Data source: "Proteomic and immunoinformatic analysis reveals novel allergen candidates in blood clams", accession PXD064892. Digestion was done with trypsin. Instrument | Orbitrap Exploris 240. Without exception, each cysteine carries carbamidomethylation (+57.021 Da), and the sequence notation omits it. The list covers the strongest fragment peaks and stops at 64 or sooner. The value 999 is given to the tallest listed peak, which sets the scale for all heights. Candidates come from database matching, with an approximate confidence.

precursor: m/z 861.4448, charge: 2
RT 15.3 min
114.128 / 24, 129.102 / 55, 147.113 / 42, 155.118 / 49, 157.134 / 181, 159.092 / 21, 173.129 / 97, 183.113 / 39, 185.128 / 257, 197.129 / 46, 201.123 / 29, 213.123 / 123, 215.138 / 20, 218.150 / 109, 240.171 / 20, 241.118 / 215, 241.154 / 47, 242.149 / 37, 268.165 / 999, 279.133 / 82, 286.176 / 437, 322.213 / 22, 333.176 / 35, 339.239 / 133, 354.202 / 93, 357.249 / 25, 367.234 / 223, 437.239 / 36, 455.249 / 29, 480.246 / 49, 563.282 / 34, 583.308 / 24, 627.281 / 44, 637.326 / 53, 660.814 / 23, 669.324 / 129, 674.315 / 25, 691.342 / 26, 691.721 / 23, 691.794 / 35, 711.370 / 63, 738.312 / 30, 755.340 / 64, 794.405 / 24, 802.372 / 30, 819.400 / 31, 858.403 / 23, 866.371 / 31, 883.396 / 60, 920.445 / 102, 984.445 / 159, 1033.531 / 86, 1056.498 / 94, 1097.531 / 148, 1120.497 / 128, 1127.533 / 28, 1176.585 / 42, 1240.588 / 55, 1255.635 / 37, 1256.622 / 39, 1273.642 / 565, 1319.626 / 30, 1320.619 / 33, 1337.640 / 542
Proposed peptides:
- ALTVPE(+14.02)LTQQM(+15.99)FDAK	0.80
- AITVPE(+14.02)LTQQM(+15.99)FDAK	0.10
Mass alone cannot separate the I and L versions.
Precursor neutral mass: 1720.875 Da
Peak identities for the first candidate:
268.165 b3-H2O
1273.642 y11-CH4SO
1337.640 y11
286.176 b3
185.128 b2
367.234 b4-H2O
241.118 internal-PE(+14.02)
157.134 a2
984.445 y8
1097.531 y9
669.324 y11++
213.123 internal-PE(+14.02)-CO
218.150 y2
920.445 y8-CH4SO
354.202 internal-PE(+14.02)L
1033.531 y9-CH4SO
755.340 y6
711.370 internal-PE(+14.02)LTQQ
883.396 y7
1240.588 y10
129.102 y1-H2O
637.326 y11-CH4SO++
480.246 y4
197.129 internal-VP
627.281 y5
147.113 y1
1176.585 y10-CH4SO
333.176 y3
563.282 y5-CH4SO
1320.619 y11-NH3
866.371 y7-NH3
819.400 y7-CH4SO
738.312 y6-NH3
1319.626 y11-H2O
201.123 y2-NH3
455.249 internal-PE(+14.02)LT
691.342 y6-CH4SO
583.308 internal-PE(+14.02)LTQ
660.814 y11-NH3++
215.138 internal-LT